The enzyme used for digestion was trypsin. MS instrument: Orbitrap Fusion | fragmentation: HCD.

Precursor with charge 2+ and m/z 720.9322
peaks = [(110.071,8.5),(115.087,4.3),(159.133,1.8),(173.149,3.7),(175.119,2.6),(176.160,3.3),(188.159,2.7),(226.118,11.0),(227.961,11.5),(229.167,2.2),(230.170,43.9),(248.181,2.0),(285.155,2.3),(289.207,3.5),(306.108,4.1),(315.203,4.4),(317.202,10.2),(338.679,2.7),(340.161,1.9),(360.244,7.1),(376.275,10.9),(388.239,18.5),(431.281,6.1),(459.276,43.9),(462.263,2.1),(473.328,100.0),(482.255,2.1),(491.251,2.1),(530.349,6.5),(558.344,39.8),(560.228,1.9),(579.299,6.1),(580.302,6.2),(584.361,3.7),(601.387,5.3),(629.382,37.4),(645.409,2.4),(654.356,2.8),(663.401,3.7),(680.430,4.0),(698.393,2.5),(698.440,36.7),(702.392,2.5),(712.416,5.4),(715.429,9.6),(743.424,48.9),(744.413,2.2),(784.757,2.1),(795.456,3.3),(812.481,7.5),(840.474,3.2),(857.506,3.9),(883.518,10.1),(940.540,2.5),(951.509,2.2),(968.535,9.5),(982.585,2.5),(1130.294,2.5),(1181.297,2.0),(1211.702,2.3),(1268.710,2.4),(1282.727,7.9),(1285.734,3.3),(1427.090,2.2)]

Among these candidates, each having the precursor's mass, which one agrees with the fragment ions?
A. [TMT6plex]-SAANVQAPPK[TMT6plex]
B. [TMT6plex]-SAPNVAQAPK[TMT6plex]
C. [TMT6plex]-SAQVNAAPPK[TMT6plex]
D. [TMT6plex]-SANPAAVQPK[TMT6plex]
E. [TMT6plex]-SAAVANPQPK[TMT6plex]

E, that is, [TMT6plex]-SAAVANPQPK[TMT6plex].

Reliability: very high
Peak assignments: 226.118 -> internal PQ, 230.170 -> tag ion, 285.155 -> internal VAN, 289.207 -> a1, 317.202 -> b1, 340.161 -> internal NPQ, 360.244 -> a2, 376.275 -> y1, 388.239 -> b2, 431.281 -> a3, 459.276 -> b3, 473.328 -> y2, 530.349 -> a4, 558.344 -> b4, 584.361 -> y3-NH3, 601.387 -> y3, 629.382 -> b5, 680.430 -> y4-H2O, 698.440 -> y4, 712.416 -> parent-NH3²⁺, 715.429 -> a6, 743.424 -> b6, 795.456 -> y5-NH3, 812.481 -> y5, 840.474 -> b7, 883.518 -> y6, 940.540 -> a8, 951.509 -> b8-NH3, 968.535 -> b8, 982.585 -> y7